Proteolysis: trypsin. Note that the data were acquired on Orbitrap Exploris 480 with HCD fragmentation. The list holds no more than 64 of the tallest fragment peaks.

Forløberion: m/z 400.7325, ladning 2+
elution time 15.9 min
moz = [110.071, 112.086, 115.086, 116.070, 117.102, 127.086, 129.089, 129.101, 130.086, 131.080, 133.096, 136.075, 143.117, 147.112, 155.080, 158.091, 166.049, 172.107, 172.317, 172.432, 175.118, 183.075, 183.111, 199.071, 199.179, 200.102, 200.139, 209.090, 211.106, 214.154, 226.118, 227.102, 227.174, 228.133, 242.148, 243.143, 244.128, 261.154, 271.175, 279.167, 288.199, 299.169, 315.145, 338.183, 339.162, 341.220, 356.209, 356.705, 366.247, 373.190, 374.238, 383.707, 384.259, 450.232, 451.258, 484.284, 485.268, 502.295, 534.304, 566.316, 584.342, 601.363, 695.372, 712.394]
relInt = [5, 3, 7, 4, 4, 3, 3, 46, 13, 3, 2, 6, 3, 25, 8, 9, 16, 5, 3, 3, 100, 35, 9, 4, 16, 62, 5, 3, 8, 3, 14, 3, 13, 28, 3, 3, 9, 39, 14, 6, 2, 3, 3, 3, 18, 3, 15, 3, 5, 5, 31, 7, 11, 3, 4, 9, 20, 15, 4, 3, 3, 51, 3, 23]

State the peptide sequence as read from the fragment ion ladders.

Precursor (2+) at m/z 400.7325: neutral mass 799.450 Da.

y ladder from the C-terminus, baseline water + proton = 19.018:
y1 147.112: +128.094 = K
y2 261.154: +114.042 = N
y3 374.238: +113.084 = L/I
y4 502.295: +128.057 = Q
y5 601.363: +99.068 = V
Whole peptide (MH+) minus the last y ion: 199.09 = a gap (could be A + Q, in either order)

b ions, from the N-terminus, starting at a proton (1.007):
b2 200.102: +199.095 = a gap (could be A + Q, in either order)
b3 299.169: +99.067 = V

These steps get as far as [gap 199.095]VQLNK, leaving the gaps open. L stands for leucine or isoleucine, which have the same mass.

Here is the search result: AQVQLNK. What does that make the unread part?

The gap of 199.095 is AQ, calculated 199.096.
Its calculated mass is 799.455 Da, and the precursor gives 799.450.

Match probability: 99%
Matched peaks: 129.10 [y1-H2O], 130.09 [y1-NH3], 147.11 [y1], 172.11 [a2], 183.08 [b2-NH3], 200.10 [b2], 200.14 [internal-QV-CO], 214.15 [internal-QL-CO], 228.13 [internal-QV], 242.15 [internal-QL], 243.14 [y2-H2O], 244.13 [y2-NH3], 261.15 [y2], 271.18 [a3], 299.17 [b3], 374.24 [y3], 484.28 [y4-H2O], 485.27 [y4-NH3], 502.30 [y4], 584.34 [y5-NH3], 601.36 [y5], 712.39 [y6-NH3]